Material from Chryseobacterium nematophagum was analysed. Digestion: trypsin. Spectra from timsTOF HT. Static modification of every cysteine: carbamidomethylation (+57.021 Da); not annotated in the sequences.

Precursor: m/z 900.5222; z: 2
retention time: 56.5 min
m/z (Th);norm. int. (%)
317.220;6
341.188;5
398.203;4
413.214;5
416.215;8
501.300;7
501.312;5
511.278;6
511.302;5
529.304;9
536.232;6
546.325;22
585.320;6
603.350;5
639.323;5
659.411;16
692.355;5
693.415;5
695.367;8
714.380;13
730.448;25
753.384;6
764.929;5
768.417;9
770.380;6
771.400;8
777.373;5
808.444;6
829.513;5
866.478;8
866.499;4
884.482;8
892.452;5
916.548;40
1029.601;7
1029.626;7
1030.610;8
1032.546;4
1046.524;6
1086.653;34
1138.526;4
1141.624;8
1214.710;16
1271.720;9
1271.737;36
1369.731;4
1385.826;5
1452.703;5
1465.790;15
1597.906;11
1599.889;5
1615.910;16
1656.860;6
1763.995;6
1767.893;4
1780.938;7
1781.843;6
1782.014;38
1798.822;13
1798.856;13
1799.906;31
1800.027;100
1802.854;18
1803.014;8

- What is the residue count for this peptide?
  Length: 20 residues.

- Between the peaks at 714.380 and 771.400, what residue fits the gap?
  A gap of 57.020 fits glycine (G), residue mass 57.021.

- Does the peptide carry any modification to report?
  No, nothing to report.

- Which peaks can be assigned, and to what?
  y3 = 317.22, b5-H2O = 398.20, b5 = 416.22, a6 = 501.30, b6 = 529.30, y6 = 546.33, y7 = 659.41, b8 = 714.38, y8 = 730.45, b9-H2O = 753.38, y17 2+ = 764.93, b9 = 771.40, y18 2+ = 808.44, y9 = 829.51, b10-H2O = 866.48, b10 = 884.48, y10 = 916.55, y11 = 1029.63, y12 = 1086.65, b13 = 1141.62, y13 = 1214.71, y14 = 1271.74, b17-H2O = 1465.79, y18-H2O = 1597.91, y18 = 1615.91, precursor = 1800.03

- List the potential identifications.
  IASGSLGQGLSVALGTALGK - 99%

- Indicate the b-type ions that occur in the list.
  b5, b6, b8, b9, b10 and b13.